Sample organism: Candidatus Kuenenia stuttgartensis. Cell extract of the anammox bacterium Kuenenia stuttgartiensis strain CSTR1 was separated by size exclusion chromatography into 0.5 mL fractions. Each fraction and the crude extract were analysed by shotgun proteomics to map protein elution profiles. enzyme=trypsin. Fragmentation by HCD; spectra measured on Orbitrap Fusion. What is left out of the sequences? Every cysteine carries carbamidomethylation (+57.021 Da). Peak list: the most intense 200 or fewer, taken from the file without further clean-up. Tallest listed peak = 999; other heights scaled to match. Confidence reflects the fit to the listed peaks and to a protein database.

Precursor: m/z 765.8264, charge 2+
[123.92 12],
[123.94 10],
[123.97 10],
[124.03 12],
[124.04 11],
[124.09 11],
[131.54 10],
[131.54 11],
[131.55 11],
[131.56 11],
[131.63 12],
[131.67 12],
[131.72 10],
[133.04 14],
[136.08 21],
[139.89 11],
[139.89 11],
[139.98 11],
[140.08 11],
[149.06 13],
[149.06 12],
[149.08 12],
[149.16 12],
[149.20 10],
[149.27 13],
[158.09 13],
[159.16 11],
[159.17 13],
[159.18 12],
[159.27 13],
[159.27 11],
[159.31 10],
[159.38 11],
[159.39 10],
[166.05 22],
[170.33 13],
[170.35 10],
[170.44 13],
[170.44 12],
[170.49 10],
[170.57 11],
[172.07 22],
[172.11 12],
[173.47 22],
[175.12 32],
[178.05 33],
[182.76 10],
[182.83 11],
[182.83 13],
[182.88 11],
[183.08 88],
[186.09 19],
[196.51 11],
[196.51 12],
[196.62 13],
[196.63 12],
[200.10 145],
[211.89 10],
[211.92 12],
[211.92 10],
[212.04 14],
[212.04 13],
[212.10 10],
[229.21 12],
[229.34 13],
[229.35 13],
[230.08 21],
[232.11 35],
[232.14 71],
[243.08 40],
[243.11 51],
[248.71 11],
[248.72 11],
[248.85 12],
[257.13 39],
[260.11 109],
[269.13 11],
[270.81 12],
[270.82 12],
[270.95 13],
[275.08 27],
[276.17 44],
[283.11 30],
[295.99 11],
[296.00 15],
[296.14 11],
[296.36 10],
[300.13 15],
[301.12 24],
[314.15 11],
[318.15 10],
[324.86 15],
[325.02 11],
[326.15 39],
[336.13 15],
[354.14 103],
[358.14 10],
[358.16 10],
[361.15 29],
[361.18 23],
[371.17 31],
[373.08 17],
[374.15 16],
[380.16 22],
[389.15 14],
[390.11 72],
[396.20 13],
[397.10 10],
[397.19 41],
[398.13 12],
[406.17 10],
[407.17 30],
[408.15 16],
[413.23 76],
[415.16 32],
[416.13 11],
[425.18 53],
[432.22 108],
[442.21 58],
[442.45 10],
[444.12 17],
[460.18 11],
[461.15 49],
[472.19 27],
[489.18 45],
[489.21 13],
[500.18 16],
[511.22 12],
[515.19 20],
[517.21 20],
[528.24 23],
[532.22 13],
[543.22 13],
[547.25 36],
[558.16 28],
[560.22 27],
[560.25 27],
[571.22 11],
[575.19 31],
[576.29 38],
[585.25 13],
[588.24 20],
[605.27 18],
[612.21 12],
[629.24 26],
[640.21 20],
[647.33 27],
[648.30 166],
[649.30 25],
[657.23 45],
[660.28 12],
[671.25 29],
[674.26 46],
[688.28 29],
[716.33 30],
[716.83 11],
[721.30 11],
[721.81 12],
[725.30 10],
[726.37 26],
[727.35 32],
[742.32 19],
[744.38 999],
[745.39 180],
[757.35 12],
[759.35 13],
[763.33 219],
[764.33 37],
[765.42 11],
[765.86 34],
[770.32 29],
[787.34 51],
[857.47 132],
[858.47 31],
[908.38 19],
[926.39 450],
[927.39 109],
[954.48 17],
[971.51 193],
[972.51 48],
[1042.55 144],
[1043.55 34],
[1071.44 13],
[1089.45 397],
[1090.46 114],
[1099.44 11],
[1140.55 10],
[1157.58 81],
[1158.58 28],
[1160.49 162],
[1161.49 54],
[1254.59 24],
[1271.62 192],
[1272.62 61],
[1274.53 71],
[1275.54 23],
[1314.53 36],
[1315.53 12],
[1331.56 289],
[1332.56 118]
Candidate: AQGNAYYDTDAEGR
Confidence in the match: 99%
Modifications: none
Calculated mass: 1529.6383 Da
Matched intensity: 41%
Cleavages seen: 12 of 13
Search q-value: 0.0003
Protein: Glutamate--tRNA ligase (gltX, Q1PYI5)
Residues: 110-123
Peak identities: 926.39 (y8), 1089.45 (y9), 1331.56 (y12), 763.33 (y7), 648.30 (y6), 1160.49 (y10), 200.10 (b2), 1332.56 (y12 13C), 1090.46 (y9 13C), 927.39 (y8 13C), 432.22 (y4), 354.14 (b4-17), 183.08 (b2-17), 1274.53 (y11), 232.14 (y2), 442.21 (b5), 1161.49 (y10 13C), 425.18 (b5-17), 243.11 (int GNA), 257.13 (b3), 764.33 (y7 13C), 547.25 (y5), 1314.53 (y12-17), 175.12 (y1), 371.17 (b4), 649.30 (y6 13C), 361.18 (y3), 1275.54 (y11 13C), 172.07 (int GN), 136.08 (immonium Y), 588.24 (b6-17), 908.38 (y8-18), 186.09 (int QG), 605.27 (b6), 300.13 (int QGN), 1071.44 (y9-18), 158.09 (y1-17), 721.81 (y13-18^2 13C), 1315.53 (y12-17 13C), 172.11 (a2), 1099.44 (b10), 721.30 (y13-18^2), 406.17 (int GNAY)